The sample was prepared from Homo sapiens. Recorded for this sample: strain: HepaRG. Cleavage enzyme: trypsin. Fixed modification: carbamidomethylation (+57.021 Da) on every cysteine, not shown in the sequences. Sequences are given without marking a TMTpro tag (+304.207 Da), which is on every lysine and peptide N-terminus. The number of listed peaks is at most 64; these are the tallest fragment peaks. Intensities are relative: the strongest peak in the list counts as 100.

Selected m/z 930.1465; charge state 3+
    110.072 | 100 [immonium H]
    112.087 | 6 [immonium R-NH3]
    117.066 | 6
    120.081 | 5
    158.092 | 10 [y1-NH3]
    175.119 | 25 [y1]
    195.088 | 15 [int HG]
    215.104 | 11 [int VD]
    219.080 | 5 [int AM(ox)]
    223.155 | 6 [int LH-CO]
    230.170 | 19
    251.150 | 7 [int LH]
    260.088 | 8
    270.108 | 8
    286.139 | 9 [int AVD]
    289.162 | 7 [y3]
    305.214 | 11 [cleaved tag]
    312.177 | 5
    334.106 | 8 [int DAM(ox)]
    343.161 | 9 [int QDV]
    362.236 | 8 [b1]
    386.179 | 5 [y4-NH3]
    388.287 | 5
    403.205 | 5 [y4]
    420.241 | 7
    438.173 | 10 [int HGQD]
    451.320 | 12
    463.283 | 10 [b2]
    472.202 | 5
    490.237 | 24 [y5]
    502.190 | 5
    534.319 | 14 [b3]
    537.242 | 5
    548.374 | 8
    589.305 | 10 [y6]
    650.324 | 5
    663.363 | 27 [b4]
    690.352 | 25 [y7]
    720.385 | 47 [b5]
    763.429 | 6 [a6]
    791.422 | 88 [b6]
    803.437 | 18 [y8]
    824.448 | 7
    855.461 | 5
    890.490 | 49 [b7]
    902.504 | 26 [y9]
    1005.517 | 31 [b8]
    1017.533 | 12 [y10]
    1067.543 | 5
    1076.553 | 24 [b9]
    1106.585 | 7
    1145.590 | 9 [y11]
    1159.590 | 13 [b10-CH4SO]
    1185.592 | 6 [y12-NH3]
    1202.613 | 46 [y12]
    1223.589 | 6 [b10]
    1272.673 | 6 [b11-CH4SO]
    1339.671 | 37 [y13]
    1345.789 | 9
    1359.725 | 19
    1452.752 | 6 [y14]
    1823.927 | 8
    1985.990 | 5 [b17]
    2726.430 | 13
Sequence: GTAEGAVDAM(ox)LLHGQDVITVSNGGR
Assignment confidence: 0.99
Modifications: oxidation on M10
Monoisotopic mass: 2787.4146 Da
Species: Homo sapiens
Residues whose order the peaks leave open: none